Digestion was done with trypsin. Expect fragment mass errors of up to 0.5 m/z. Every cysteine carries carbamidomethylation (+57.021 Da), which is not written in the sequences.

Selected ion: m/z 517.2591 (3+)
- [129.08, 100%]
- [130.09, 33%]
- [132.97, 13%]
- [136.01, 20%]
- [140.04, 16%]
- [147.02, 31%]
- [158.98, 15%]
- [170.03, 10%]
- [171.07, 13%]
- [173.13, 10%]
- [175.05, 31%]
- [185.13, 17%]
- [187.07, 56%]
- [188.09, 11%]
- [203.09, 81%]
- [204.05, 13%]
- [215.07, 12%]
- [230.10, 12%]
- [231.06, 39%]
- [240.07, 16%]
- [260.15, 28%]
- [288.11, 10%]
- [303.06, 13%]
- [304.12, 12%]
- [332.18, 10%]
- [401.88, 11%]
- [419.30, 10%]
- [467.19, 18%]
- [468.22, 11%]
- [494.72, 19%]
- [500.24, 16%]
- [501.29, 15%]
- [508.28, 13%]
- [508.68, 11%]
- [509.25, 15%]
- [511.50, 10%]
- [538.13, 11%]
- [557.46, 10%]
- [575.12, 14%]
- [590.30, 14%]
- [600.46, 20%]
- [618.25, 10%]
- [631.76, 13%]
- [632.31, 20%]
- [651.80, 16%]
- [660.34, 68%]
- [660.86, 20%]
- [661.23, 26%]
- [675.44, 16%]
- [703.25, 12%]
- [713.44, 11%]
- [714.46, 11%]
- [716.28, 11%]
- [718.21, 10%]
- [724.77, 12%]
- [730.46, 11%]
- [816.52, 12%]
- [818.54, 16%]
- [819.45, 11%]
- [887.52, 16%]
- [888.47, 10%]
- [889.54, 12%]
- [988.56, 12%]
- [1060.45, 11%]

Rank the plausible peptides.
TEGNCTALTRGELK
Confidence: 0.99
Other possibilities: nothing close

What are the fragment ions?
m/z 129.08: y1-H2O
m/z 147.02: y1
m/z 203.09: a2
m/z 231.06: b2
m/z 260.15: y2
m/z 288.11: b3
m/z 494.72: y9^2
m/z 511.50: precursor-H2O^3
m/z 575.12: y10^2
m/z 631.76: y11^2
m/z 660.34: y12^2
m/z 703.25: y6
m/z 724.77: y13^2
m/z 816.52: y7
m/z 887.52: y8
m/z 888.47: y8 iso1
m/z 988.56: y9

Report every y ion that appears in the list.
y1, y2, y6, y7, y8, y9, y10, y11, y12 and y13.

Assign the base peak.
The identity of the m/z 129.08 peak is y1-H2O: the last residue (K), charge 1+ after loss of water.

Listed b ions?
b2 and b3.